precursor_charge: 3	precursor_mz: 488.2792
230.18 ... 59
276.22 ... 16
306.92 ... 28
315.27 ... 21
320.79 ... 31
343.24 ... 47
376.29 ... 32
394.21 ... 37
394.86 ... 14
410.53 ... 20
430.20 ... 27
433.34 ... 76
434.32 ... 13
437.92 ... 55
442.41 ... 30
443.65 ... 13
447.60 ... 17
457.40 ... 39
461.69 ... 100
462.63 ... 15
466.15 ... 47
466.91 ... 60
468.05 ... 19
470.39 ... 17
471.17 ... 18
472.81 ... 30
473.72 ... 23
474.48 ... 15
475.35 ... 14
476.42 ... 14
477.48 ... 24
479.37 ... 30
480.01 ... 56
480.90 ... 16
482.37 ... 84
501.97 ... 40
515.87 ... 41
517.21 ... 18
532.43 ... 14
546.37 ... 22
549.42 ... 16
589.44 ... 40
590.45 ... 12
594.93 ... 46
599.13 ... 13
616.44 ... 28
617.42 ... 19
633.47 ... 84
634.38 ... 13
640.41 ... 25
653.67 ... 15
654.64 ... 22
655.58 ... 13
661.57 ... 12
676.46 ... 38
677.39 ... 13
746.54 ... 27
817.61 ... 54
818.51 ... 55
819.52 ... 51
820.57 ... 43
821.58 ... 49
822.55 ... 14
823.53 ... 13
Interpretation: [TMT6plex]-C[Carbamidomethyl]LHFSGVGK[TMT6plex] [almost certain]
Modified residues: a TMT 6/10/11-plex tag on the N-terminus, carbamidomethylation on C1 and a TMT 6/10/11-plex tag on K9
Chemical formula: C60[13C]8H109N15[15N]2O16S
Calculated monoisotopic mass: 1461.8168 Da
Error: -0.7 ppm
Share of listed intensity explained: 26%
Bond coverage: 6 of 8
Source protein: RCC1-like G exchanging factor-like protein (RCC1L, Q96I51)
Protein positions: 329-337
Taxon: Homo sapiens
Ions assigned:
y1: 376.29
y2: 433.34
y3: 532.43
y4: 589.44
y5: 676.46
b3: 640.41
b4^2: 394.21
b5^2: 437.92
b6^2: 466.15
b7^2: 515.87
parent-18^3: 482.37
y2+i: 434.32
y4+i: 590.45
y5+i: 677.39

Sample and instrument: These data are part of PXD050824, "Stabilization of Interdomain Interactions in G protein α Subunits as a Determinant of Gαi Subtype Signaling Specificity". Sample species: Homo sapiens. Cleaved with trypsin. Peptides were fragmented with CID and the spectra were recorded on Orbitrap Fusion. Low-resolution MS/MS; allow 0.5 m/z on fragment masses.